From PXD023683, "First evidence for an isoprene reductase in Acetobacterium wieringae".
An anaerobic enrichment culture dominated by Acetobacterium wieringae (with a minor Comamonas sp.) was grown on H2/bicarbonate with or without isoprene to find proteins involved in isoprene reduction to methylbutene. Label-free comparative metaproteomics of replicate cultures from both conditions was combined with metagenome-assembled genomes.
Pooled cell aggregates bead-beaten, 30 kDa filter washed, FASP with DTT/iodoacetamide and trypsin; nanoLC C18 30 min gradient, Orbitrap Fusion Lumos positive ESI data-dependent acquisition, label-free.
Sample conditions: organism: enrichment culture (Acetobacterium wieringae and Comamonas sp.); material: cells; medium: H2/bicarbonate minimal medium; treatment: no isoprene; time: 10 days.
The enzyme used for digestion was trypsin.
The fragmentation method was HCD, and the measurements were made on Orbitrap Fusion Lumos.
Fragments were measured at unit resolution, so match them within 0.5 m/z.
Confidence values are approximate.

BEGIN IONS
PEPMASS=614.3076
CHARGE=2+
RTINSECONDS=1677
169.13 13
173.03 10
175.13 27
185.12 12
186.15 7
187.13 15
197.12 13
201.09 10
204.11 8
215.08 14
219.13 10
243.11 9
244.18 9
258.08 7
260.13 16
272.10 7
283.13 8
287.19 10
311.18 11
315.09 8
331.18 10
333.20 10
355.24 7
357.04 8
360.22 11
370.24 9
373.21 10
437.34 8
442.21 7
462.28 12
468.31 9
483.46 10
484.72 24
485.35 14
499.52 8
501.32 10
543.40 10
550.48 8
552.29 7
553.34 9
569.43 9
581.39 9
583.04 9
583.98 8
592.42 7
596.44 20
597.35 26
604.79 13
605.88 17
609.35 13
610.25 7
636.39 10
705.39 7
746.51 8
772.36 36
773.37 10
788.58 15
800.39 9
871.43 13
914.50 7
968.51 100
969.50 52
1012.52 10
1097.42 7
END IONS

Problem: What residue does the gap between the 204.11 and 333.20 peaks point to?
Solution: A residue mass of 129.04, that of glutamate (E), matches the observed gap of 129.09.

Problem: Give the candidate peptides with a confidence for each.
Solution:
- MKPVYFEEGK	99%

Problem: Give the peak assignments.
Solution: 187.13: y(2)-NH3 | 204.11: y(2) | 243.11: b(2)-NH3 | 260.13: b(2) | 315.09: y(3)-H2O | 333.20: y(3) | 462.28: y(4) | 484.72: y(8) 2+ | 592.42: y(5)-NH3 | 609.35: y(5) | 772.36: y(6) | 773.37: y(6) M+1 | 871.43: y(7) | 968.51: y(8) | 969.50: y(8) M+1

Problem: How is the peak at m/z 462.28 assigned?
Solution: For m/z 462.28, the assignment is y(4): the last 4 residues (EEGK), charge 1+.